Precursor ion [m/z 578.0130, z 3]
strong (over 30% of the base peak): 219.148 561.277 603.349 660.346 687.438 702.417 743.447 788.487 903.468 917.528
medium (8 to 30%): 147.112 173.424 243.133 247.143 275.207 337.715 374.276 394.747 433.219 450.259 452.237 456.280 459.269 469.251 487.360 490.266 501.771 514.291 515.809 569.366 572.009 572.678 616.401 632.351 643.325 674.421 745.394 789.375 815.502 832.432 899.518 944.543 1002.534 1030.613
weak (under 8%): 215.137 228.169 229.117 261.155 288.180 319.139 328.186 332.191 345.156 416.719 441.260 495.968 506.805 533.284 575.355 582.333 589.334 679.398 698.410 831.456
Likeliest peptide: FVKDIVIETAELVKK, 0.99
Mods: none
Formula: C81H138N18O23
Calculated mass: 1731.0182 Da
Mass error: -0.6 ppm
Cleavages seen: 13 of 14
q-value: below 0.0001
Taxon: Enterocloster citroniae
Peaks accounted for:
ion	m/z
y1	147.112
internal-IE-CO	215.137
a2	219.148
internal-VK	228.169
internal-DI	229.117
internal-IE	243.133
b2	247.143
y2	275.207
internal-DIV	328.186
y3	374.276
y7(2+)	394.747
y8-H2O(2+)	450.259
internal-VKDI	456.280
y8(2+)	459.269
y4	487.360
b4	490.266
y13(3+)	495.968
y9-H2O(2+)	506.805
b9-H2O(2+)	514.291
y9(2+)	515.809
prec-H2O(3+)	572.009
a5	575.355
b5	603.349
y5	616.401
a6	674.421
y12(2+)	679.398
y6	687.438
b6	702.417
y13(2+)	743.447
y7	788.487
b7	815.502
y8-H2O	899.518
y8	917.528
b8	944.543
y9	1030.613

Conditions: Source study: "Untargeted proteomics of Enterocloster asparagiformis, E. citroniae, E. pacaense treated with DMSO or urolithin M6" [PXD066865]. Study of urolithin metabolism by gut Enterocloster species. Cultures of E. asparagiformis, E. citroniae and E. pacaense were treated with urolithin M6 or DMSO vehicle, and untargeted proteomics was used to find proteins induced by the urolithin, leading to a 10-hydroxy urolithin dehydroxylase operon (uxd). Sample conditions: material: cell lysate; treatment: vehicle (DMSO); time: 4 h. The peptides come from proteins digested with trypsin. Mass spectrometer used: Orbitrap Fusion.